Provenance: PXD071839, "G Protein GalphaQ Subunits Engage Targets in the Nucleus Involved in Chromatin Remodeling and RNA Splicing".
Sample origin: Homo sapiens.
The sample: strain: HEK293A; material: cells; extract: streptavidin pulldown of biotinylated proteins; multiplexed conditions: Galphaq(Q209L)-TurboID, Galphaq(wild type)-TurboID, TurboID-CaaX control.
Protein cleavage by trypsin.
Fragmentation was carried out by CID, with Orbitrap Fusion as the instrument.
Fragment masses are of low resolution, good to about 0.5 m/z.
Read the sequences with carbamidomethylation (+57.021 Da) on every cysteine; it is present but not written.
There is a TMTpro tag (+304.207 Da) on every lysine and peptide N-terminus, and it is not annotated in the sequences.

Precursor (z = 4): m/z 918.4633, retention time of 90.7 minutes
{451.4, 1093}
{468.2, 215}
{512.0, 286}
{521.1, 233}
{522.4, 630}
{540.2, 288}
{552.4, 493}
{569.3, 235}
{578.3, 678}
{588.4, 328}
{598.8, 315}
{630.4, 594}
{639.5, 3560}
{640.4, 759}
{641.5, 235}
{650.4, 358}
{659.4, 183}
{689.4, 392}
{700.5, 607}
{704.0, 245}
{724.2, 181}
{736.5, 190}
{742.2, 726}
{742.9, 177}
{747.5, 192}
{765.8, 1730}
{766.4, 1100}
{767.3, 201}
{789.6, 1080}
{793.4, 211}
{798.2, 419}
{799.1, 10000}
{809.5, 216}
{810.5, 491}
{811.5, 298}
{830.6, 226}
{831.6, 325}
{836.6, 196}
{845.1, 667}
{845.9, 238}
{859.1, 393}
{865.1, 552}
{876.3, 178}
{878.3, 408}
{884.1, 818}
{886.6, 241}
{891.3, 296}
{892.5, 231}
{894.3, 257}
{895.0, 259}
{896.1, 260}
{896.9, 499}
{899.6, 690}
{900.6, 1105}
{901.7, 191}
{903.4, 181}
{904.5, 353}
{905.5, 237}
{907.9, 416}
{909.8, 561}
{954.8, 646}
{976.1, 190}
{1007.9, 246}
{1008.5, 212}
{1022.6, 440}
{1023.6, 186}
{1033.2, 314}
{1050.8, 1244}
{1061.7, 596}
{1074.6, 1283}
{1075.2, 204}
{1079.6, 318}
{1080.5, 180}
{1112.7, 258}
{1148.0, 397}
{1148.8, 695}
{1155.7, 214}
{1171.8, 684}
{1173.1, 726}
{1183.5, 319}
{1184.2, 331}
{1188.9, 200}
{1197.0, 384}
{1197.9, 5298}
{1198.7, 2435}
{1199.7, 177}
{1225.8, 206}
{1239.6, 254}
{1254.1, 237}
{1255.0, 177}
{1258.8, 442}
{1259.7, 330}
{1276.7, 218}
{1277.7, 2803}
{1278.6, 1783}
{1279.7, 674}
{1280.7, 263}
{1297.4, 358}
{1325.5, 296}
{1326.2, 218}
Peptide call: SSEKN[Deamidated]EDFAAHPGEDAVPTGPDCQAK (fairly confident)
Modifications: deamidation on N5 | Formula: C138[13C]21H247N35[15N]6O55S | Theoretical neutral mass: 3669.8039 Da | Bonds covered: 9 of 25 | Residues whose order the peaks leave open: S1-N5, E6-A16, P18-T19, P21-D22
Assigned peaks: 799.1 b17+++ | 1197.9 b17++ | 639.5 y9++ | 1277.7 y9 | 1278.6 y9 13C | 765.8 b16+++ | 1074.6 b25+++ | 1050.8 b24+++ | 451.4 y1 | 884.1 b20+++ | 522.4 y2 | 810.5 y4 | 650.4 y3 | 1079.6 y7 | 811.5 y4 13C | 1155.7 b5 | 1080.5 y7 13C